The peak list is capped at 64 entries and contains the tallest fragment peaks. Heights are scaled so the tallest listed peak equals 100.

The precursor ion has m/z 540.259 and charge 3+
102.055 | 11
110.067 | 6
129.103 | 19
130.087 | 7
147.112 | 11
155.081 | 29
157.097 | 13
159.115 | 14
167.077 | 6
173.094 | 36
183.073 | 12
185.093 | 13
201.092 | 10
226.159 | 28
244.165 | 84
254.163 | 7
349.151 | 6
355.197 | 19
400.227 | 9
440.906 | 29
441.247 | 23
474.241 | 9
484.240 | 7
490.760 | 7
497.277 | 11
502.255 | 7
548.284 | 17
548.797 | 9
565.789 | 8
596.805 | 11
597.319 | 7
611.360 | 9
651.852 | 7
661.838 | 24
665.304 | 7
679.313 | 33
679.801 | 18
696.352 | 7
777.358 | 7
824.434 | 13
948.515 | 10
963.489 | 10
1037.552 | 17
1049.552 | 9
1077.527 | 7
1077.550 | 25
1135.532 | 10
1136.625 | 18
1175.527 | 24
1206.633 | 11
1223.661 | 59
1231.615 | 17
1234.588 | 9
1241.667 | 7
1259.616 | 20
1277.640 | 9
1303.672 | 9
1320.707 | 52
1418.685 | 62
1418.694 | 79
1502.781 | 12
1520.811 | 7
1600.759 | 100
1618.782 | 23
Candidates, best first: {"EAPSVGRPRS(ph)EEPK": 0.98}
Modified residues: phosphorylation on S10
Elemental formula: C64H108N21O26P
Monoisotopic mass: 1617.7512 Da
Matched intensity: 40%
Measured neutral mass: 1617.755 Da
Fragment matches: 102.055 a1, 129.103 y1-18, 130.087 y1-17, 147.112 y1, 173.094 a2, 183.073 b2-18, 244.165 y2, 355.197 y3-18, 484.240 b5, 490.760 y8-98^2, 502.255 y4, 679.801 b12-17^2, 824.434 y7-98, 1037.552 y9-98, 1135.532 y9, 1136.625 y10-98, 1223.661 y11-98, 1234.588 y10, 1277.640 b12-98, 1320.707 y12-98, 1418.685 y12

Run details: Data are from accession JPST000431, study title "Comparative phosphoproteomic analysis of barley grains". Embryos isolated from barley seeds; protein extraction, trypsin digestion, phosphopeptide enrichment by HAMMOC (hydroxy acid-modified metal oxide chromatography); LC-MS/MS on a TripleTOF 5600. Recorded for this sample: organism: Hordeum vulgare; material: seed embryo; extract: phosphopeptide enrichment (HAMMOC). Cleaved with trypsin. Which instrument? TripleTOF 5600.